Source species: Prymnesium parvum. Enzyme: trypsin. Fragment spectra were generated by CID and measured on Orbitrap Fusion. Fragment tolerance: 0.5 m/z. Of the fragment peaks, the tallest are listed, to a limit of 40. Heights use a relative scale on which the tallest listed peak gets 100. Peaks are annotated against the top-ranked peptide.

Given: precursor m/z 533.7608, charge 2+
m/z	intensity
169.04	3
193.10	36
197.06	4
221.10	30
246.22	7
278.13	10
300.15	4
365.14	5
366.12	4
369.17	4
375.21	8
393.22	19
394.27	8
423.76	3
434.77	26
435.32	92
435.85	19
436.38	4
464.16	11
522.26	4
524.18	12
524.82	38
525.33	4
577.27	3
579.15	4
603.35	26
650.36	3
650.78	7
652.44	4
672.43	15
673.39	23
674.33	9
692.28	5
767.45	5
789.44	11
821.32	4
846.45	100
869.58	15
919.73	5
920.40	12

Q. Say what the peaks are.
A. y(2) (246.22), y(3) (375.21), y(5) (603.35), y(6) (789.44), y(7) (846.45), y(7)^2+ (423.76), b(2) (221.10), b(3) (278.13), b(4) (464.16), b(5) (579.15), b(6) (692.28), b(7) (821.32), b(8) (920.40), a(2) (193.10), precursor-18^2+ (524.82)

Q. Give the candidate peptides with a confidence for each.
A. GYGWDIEVK
Match probability: 99%
Also possible: n/a

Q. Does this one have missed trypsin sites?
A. No, none.

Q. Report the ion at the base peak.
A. The ion observed at m/z 846.45 is y(7). It represents the last 7 residues (GWDIEVK), charge 1+.

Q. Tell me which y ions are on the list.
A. y2, y3, y5, y6 and y7.

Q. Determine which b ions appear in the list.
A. b2, b3, b4, b5, b6, b7 and b8.